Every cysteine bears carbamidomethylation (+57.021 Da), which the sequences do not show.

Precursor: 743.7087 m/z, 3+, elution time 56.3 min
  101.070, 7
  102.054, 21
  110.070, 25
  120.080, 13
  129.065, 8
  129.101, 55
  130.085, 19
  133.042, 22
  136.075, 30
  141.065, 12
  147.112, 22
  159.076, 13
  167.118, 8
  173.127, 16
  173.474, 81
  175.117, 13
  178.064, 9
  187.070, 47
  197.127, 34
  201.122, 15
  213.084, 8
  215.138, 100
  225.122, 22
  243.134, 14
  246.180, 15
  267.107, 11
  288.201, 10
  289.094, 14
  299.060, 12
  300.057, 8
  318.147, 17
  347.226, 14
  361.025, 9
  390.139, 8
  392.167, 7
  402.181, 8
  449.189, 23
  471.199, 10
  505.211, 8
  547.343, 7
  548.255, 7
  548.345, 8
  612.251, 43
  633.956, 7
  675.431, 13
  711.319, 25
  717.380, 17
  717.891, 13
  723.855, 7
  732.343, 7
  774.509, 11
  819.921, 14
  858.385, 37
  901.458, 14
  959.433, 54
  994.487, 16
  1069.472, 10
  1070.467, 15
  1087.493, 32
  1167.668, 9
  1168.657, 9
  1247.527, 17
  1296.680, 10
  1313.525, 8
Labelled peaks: 147.112 is y1; 246.180 is y2; 347.226 is y3; 547.343 is y5; 675.431 is y6; 774.509 is y7; 1167.668 is y10; 1296.680 is y11; 717.380 is y12²⁺; 243.134 is b2; 129.101 is y1-H2O; 130.085 is y1-NH3; 225.122 is b2-H2O; 102.054 is a1; 215.138 is a2; 471.199 is int GFHE; 110.070 is imm(H); 120.080 is imm(F); 136.075 is imm(Y)
Interpretation: ELGEYGFHEYTEVKTVTVK, very high, 99%
Calculated mass: 2228.1001 Da | Mass error: +1.9 ppm | Explained intensity: 36% | Bonds covered: 10 of 18 | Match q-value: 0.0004 | Protein match: Aldehyde dehydrogenase 1A1 (ALDH1A1, P00352) | Protein positions: 477-495 | Order not fixed by the main ion series: E1-L2, G3-F7, Y10-E12, T15-V16

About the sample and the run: In terms of species, the sample is from Homo sapiens. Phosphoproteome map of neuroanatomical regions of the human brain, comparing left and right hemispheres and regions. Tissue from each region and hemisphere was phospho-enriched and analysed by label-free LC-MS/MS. The sample: material: brain, cerebellar vermis; hemisphere: left; extract: TiO2 phosphopeptide enrichment. Digest: trypsin. The measurements used Orbitrap Fusion as the mass spectrometer and HCD for fragmentation.